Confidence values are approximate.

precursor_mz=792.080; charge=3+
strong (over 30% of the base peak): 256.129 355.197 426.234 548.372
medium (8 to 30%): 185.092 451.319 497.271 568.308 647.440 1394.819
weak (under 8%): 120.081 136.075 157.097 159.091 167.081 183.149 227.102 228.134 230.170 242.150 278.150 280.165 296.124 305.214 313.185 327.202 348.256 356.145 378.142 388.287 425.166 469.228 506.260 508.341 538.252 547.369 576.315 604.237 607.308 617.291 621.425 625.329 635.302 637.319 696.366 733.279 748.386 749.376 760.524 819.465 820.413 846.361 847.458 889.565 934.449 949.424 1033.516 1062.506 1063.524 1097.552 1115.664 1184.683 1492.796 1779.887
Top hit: [+42.0106]-AAAVAAAGAGEPLS[+79.9663]PEELVPK[+304.2071]
How sure: near certain
Modified residues: acetylation on the N-terminus, phosphorylation on S14 and a TMTpro tag on K21 | Elemental formula: C96[13C]7H170N23[15N]2O36P | Bonds covered: 15 of 20 | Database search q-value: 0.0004 | Protein's organism: Rattus norvegicus | Order taken from the database: A1-A2, G10-E11, P12-S14, P15-E16
Peak annotations:
m/z 157.097: a2+
m/z 167.081: b2-H2O+
m/z 185.092: b2+
m/z 227.102: EP internal
m/z 228.134: a3+
m/z 242.150: AAV internal
m/z 256.129: b3+
m/z 305.214: tag ion
m/z 313.185: AAVA internal
m/z 327.202: a4+
m/z 355.197: b4+
m/z 356.145: PEE internal
m/z 378.142: PLS[+79.9663] internal
m/z 426.234: b5+
m/z 451.319: y1+
m/z 469.228: PEEL internal
m/z 497.271: b6+
m/z 548.372: y2+
m/z 568.308: b7+
m/z 604.237: PLS[+79.9663]PE internal
m/z 625.329: b8+
m/z 647.440: y3+
m/z 696.366: b9+
m/z 733.279: PLS[+79.9663]PEE internal
m/z 760.524: y4+
m/z 889.565: y5+
m/z 1115.664: y7+
m/z 1184.683: y8-H3PO4+
m/z 1394.819: y10-H3PO4+
m/z 1492.796: y10+

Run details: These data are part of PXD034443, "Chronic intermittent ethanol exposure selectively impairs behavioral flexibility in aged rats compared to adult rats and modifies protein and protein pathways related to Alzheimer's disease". Derived from Rattus norvegicus. The sample: material: hippocampus; time: aged (70 weeks old at start); extract: phosphopeptide enrichment; tmt mix: ethanol gavage and water gavage rats; fraction: 4. Protease used: trypsin. Recorded on Q Exactive HF.